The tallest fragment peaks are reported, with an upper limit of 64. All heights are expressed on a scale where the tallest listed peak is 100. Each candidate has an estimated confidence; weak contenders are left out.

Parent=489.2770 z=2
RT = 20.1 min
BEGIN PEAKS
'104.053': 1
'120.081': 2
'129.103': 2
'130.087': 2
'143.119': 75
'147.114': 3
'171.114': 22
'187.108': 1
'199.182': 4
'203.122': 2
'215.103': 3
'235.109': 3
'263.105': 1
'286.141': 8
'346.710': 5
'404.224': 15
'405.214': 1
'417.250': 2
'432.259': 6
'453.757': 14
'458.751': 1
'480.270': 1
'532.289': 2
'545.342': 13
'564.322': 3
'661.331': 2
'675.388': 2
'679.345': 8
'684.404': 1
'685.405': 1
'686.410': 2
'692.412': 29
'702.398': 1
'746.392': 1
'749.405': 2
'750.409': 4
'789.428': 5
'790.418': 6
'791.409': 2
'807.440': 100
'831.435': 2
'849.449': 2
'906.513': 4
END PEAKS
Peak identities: 147.114 [y1] | 432.259 [y3] | 545.342 [y4] | 692.412 [y5] | 346.710 [y5++] | 807.440 [y6] | 404.224 [y6++] | 906.513 [y7] | 453.757 [y7++] | 171.114 [b2] | 286.141 [b3] | 702.398 [b6] | 831.435 [b7] | 129.103 [y1-H2O] | 130.087 [y1-NH3] | 675.388 [y5-NH3] | 789.428 [y6-H2O] | 790.418 [y6-NH3] | 143.119 [a2] | 480.270 [precursor-H2O++] | 187.108 [internal VD-CO] | 215.103 [internal VD] | 235.109 [internal DF-CO] | 263.105 [internal DF] | 532.289 [internal DFLR] | 120.081 [Imm-F]
Rank 1: AVDFLREK
Estimated confidence: almost certain
Mods: none
Theoretical neutral mass: 976.5342 Da
Cleavages seen: 7 of 7
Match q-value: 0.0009
Order not fixed by the main ion series: none

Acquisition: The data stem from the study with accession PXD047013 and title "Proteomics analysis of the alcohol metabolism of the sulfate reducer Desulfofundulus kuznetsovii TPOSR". The material is from Desulfofundulus sp. TPOSR. Sample details: strain: TPOSR (DSM 110707); genome: GCF_011393055.1; material: cells; treatment: lactate (20 mM) as electron donor; time: mid-exponential phase. Peptides were generated by digestion with trypsin. Instrument used: Orbitrap Exploris 480. Fragmentation used: HCD.